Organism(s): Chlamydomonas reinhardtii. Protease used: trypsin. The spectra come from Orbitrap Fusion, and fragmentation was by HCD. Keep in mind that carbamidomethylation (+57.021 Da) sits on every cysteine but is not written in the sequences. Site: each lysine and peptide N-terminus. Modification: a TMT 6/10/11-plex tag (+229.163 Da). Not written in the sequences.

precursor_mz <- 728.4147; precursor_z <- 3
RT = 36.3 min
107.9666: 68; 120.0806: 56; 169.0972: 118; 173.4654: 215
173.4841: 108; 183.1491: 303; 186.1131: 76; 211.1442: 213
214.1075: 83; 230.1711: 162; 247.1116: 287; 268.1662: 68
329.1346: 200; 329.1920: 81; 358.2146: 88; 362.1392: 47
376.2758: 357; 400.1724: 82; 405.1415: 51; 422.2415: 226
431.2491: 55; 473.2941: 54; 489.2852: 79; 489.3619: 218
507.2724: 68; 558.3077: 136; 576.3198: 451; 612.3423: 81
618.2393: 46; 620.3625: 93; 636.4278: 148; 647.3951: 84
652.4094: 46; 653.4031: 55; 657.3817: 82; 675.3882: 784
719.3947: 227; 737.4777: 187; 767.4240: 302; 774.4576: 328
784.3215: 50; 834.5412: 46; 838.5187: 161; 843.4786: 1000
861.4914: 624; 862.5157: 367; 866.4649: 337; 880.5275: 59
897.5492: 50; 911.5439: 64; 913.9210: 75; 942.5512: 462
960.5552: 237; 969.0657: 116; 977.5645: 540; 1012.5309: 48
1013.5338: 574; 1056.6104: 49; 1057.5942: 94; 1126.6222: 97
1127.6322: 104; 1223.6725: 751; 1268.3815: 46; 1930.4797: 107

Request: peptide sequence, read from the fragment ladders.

The precursor has m/z 728.4147 and charge 3+, which gives a neutral mass of 2182.222 Da.

Reading the y ions from the C-terminus, with water plus a proton (19.018) as the start:
y2 247.1116: +228.0938 = a gap that could be D + L/I, or E + V, or M + P, or N + N
y3 362.1392: +115.0276 = D
y4 719.3947: +357.2555 = K(+229.16)
y5 866.4649: +147.0702 = F
y6 1013.5338: +147.0689 = F
y7 1126.6222: +113.0884 = L/I
y8 1223.6725: +97.0503 = P
Between the last y ion and the whole peptide (MH+): 959.56 = a gap, left open

b ladder, read from the N-terminal end, beginning with a proton (1.007):
b(n) 489.2852: +488.2779 = a gap that could be C(+57.02) + V, or M + Q, after taking off the terminal +229.16
b(n) 576.3198: +87.0346 = S
b(n) 675.3882: +99.0684 = V
b(n) 774.4576: +99.0694 = V
b(n) 861.4914: +87.0338 = S
b(n) 960.5552: +99.0638 = V
b(n) 1057.5942: +97.0390 = P

That gives <gap 488.2779>SVVSVPLFFKD<gap 228.0938>; these steps do not settle the rest. Read L as L or I.

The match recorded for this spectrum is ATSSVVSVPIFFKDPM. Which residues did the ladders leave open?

[TMT6plex]-ATS accounts for the 488.2779 gap (calc. 488.280).
PM accounts for the 228.0938 gap (calc. 228.093).
The whole peptide comes to 2182.211 Da, against 2182.222 measured.

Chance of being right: 99%
Interpreted peaks: Imm-F = 120.0806; internal PI-CO = 183.1491; internal PI = 211.1442; cleaved tag = 230.1711; y2 = 247.1116; internal PIF = 358.2146; y3 = 362.1392; internal KD = 473.2941; b3 = 489.2852; y6++ = 507.2724; b4-H2O = 558.3077; b4 = 576.3198; y8++ = 612.3423; internal FKD = 620.3625; a5 = 647.3951; b5-H2O = 657.3817; b5 = 675.3882; y4 = 719.3947; b6 = 774.4576; b7-H2O = 843.4786; b7 = 861.4914; y5 = 866.4649; b13++ = 911.5439; b8-H2O = 942.5512; b8 = 960.5552; b14++ = 969.0657; internal PIFFKD = 977.5645; y6 = 1013.5338; b9 = 1057.5942; y7 = 1126.6222; y7 isotope = 1127.6322; y8 = 1223.6725